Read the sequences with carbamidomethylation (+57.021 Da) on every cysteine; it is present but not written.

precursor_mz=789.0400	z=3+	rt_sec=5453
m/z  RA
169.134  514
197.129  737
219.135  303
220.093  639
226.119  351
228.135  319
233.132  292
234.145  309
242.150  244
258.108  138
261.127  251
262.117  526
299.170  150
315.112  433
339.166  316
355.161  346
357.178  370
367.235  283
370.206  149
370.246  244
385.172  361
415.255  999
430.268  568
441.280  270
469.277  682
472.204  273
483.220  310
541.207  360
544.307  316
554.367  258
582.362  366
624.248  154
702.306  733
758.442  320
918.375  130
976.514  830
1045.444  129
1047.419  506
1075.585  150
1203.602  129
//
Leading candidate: (pyro)-QSSVSCDQSSQLVSMTLNPVSK 90%
Molecular formula: C96H161N27O38S2 | Precursor error: +1.9 ppm | Intensity explained: 25% | Protein: Polymeric immunoglobulin receptor (Pigr, O70570) | Location: 517-538 | Observed mass: 2364.098 Da
Identified fragments: 234.145 y2, 258.108 a3, 357.178 a4, 385.172 b4, 430.268 y4, 472.204 b5, 544.307 y5, 758.442 y7, 976.514 y9, 1075.585 y10

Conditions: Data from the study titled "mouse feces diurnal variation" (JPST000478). organism=Mus musculus. The study examines diurnal variation of the mouse fecal metaproteome. Feces were collected at several time points of the day (T1–T3) on several days (D1–D3), apparently from several mice, and analysed by shotgun proteomics. Experimental condition: material: feces. The digestion used trypsin. The instrument was Q Exactive.